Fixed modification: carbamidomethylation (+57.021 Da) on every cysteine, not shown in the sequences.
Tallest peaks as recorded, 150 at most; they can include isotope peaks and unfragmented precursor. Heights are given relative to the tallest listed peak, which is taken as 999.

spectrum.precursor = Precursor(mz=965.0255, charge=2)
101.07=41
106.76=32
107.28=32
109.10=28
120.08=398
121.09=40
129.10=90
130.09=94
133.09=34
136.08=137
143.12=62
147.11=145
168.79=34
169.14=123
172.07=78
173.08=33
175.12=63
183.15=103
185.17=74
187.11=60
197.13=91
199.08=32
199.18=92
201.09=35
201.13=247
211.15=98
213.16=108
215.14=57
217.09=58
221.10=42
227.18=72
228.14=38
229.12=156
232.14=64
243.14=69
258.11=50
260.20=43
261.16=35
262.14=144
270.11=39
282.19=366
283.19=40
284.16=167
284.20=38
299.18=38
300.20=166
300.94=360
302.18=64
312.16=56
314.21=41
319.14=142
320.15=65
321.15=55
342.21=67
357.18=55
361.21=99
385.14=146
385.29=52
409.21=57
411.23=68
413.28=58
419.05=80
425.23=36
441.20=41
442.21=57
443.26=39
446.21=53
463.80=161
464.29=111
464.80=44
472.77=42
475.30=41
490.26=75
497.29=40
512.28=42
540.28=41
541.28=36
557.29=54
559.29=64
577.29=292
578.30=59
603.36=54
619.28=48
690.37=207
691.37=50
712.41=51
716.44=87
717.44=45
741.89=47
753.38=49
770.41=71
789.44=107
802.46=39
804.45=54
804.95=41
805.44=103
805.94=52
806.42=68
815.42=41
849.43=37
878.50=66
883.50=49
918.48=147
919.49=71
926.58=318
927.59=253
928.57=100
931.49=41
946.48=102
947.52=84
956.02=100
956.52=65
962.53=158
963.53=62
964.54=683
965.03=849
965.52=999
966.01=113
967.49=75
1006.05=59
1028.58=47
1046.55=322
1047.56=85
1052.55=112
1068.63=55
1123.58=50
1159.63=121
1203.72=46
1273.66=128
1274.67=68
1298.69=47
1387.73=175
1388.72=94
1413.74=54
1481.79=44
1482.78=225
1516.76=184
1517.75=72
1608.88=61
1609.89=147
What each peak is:
147.11: y1
262.14: y2
361.21: y3
490.26: y4
577.29: y5
690.37: y6
789.44: y7
918.48: y8
1046.55: y9
1159.63: y10
1273.66: y11
1387.73: y12
1516.76: y13
815.42: y14++
187.11: b2
300.20: b3
413.28: b4
770.41: b7
883.50: b8
129.10: y1-H2O
130.09: y1-NH3
559.29: y5-H2O
806.42: y14-H2O++
282.19: b3-H2O
753.38: b7-NH3
1123.58: b10-NH3
956.02: parent-H2O++
965.03: parent++
314.21: internal SLL
357.18: internal LEN
101.07: imm. Q
283.19: b3-H2O isotope
578.30: y5 isotope
691.37: y6 isotope
919.49: y8 isotope
956.52: parent-H2O++ isotope
965.52: parent++ isotope
1274.67: y11 isotope
1388.72: y12 isotope
1517.75: y13 isotope
Peptide: VSLLENNIQEVISEVDK 99%
Mods: none; Molecular formula: C83H141N21O31; Calculated mass: 1928.0102 Da; Precursor error: +13.6 ppm; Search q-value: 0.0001; Protein match: histidine kinase (walK, A0A1D2K437); Measured neutral mass: 1928.036 Da
Probably mixed in: STIFPSFVGTTIAVYDGR (2+, m/z 966.01): y1 175.12, y2 232.14, b3 302.18, y10 1052.55, y12 1298.69, y14 1482.78

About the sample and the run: The sample: material: bacterial cells; medium: meat simulation medium; time: exponential growth phase. Digestion protease: trypsin. MS2 spectra: HCD, acquired on Q Exactive HF-X.